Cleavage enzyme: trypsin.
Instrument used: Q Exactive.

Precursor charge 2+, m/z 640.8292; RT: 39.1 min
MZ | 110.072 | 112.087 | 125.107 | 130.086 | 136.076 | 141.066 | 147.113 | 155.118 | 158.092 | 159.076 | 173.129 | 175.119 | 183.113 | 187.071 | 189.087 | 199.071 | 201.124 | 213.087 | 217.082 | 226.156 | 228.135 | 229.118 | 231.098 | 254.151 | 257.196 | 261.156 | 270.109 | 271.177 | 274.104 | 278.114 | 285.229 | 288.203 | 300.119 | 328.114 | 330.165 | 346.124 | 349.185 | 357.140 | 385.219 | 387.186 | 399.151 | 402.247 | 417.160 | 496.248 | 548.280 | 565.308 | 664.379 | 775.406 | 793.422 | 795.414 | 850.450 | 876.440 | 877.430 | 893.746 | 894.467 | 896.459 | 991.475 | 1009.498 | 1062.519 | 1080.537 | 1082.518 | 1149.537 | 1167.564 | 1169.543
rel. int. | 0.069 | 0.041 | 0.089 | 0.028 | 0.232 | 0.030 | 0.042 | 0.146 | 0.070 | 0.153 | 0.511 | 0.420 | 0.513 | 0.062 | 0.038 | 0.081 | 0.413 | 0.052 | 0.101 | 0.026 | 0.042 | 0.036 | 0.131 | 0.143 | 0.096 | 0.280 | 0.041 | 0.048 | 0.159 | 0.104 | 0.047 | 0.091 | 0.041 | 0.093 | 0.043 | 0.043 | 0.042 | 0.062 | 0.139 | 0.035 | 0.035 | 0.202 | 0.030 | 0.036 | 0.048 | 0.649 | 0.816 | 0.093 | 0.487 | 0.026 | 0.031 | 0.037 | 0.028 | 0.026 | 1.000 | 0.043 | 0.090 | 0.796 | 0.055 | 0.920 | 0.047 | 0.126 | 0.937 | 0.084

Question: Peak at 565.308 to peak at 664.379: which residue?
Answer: The distance between the peaks is 99.071, which fits the residue mass of valine (V), 99.068.

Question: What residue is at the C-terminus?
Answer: That is arginine (R).

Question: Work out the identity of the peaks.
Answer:
112.087: imm R-NH3
136.076: imm Y
141.066: SA-H2O internal
158.092: y1-NH3
159.076: SA internal
173.129: a2
175.119: y1
183.113: b2-H2O
187.071: AD internal
189.087: DT-CO internal
199.071: DT-H2O internal
201.124: b2
213.087: TE-H2O internal
217.082: DT internal
228.135: NL internal
229.118: EV internal
231.098: TE internal
254.151: b3-H2O
271.177: y2-NH3
274.104: SAD internal
278.114: YN internal
288.203: y2
328.114: DTE-H2O internal
330.165: TEV internal
346.124: DTE internal
385.219: y3-NH3
387.186: b4
402.247: y3
417.160: ADTE internal
496.248: y8-H2O++
548.280: y4-NH3
565.308: y4
664.379: y5
775.406: y6-H2O
793.422: y6
894.467: y7
1009.498: y8
1062.519: y9-H2O
1080.537: y9
1167.564: y10

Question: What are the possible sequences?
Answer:
  LSADTEVYNLR (confidence 99%)

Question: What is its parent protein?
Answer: Elongation factor G (TPE_1984, S6A120, Treponema pedis), residues 327 to 337.

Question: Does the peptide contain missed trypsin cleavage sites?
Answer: None present.